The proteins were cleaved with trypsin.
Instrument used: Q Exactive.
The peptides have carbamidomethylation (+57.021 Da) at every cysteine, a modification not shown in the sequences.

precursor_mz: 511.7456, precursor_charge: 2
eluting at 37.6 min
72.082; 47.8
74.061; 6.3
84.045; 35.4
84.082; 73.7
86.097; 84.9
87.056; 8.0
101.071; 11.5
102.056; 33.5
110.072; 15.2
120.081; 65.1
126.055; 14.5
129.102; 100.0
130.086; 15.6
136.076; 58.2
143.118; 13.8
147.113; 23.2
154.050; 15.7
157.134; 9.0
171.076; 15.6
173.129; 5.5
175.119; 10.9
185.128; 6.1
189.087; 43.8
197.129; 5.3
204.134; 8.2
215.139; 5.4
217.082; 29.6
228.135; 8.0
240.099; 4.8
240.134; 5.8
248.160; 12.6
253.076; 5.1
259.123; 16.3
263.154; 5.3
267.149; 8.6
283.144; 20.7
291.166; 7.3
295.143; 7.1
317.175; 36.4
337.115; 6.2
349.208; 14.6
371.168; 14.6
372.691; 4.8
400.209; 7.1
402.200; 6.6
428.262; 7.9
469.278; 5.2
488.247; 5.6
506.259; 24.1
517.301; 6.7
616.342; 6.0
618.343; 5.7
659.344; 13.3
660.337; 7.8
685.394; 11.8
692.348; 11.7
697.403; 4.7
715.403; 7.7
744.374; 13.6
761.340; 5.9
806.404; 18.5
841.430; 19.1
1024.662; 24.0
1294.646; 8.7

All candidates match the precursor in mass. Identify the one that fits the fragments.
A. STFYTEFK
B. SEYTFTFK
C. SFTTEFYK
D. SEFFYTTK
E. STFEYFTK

SEFFYTTK, option D. Number of matched b and y ions: 2 for A, 3 for B, 1 for C, 6 for D and 3 for E.

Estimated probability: 95%
Ions assigned: 147.113 [y1] | 248.160 [y2] | 349.208 [y3] | 659.344 [y5] | 806.404 [y6] | 217.082 [b2] | 129.102 [y1-H2O] | 130.086 [y1-NH3] | 189.087 [a2] | 74.061 [imm. T] | 84.045 [imm. E-H2O] | 84.082 [imm. K-NH3] | 102.056 [imm. E] | 120.081 [imm. F] | 136.076 [imm. Y]